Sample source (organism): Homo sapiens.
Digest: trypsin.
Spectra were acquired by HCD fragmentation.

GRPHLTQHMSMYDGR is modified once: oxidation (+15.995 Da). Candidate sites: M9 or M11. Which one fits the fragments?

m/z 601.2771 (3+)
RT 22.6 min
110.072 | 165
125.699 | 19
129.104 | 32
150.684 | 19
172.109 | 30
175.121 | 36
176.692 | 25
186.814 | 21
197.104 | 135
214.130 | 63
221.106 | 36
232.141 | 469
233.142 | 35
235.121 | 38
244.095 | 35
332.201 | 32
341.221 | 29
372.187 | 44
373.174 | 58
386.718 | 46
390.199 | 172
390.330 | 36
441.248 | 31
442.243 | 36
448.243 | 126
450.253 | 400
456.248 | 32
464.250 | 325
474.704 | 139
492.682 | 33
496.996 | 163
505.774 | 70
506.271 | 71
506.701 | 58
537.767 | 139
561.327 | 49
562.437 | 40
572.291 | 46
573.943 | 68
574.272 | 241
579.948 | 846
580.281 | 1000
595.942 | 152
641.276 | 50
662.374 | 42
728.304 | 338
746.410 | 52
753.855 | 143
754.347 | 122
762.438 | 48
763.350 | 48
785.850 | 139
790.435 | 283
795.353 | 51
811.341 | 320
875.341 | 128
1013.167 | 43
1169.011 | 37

The modification sits at M9, so the peptide is GRPHLTQHM[+15.9949]SMYDGR. ion(s): b9++ at 537.767, y5+ at 641.276 and y6+ at 728.304 | fits: M9 | does not fit: M11.

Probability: 99%
Identified fragments: imm. H = 110.072, y1+ = 175.121, b2-NH3+ = 197.104, b2+ = 214.130, y2+ = 232.141, b7-H2O++ = 386.718, b4+ = 448.243, b8++ = 464.250, y8-CH4SO++ = 474.704, y8++ = 506.701, b9++ = 537.767, b5+ = 561.327, precursor-CH4SO+++ = 579.948, precursor-CH4SO+++ M+1 = 580.281, y5+ = 641.276, b6+ = 662.374, y6+ = 728.304, a7+ = 762.438, b13++ = 785.850, b7+ = 790.435, y7-CH4SO+ = 811.341, y7+ = 875.341